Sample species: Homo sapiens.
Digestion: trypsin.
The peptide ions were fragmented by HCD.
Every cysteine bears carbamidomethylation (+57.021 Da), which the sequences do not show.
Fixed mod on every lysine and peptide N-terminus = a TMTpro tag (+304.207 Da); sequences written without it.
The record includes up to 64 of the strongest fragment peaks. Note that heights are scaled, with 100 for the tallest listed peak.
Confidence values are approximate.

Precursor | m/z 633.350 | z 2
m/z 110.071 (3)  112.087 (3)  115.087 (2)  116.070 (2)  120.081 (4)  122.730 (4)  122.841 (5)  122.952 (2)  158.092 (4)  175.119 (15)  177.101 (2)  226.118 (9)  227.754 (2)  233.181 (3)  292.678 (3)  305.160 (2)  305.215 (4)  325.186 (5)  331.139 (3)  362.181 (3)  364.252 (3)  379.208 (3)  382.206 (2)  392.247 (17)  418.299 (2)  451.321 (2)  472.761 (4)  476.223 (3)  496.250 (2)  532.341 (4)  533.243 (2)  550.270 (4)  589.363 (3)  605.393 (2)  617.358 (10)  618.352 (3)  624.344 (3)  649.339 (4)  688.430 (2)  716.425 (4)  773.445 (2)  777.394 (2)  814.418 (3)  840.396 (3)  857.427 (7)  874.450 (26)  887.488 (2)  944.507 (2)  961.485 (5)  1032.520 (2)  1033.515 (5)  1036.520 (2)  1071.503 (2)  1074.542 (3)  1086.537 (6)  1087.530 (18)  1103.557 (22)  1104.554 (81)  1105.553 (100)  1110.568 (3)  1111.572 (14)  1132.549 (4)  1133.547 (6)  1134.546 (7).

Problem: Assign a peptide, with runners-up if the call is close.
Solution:
* SPQVGNGFR (99%)

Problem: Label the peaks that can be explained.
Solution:
874.450: y8
392.247: b1
175.119: y1
617.358: b3
857.427: y8-NH3
325.186: PQV internal
649.339: y6
550.270: y5
120.081: immonium F
305.215: tag ion
158.092: y1-NH3
716.425: b4
476.223: y4-NH3
1074.542: b8-NH3
112.087: immonium R-NH3
379.208: y3
362.181: y3-NH3
589.363: a3
364.252: a1
624.344: p-H2O 2+
305.160: y2-NH3
944.507: b7
533.243: y5-NH3
773.445: b5
688.430: a4
887.488: b6
496.250: PQVGN internal
382.206: PQVG internal
777.394: y7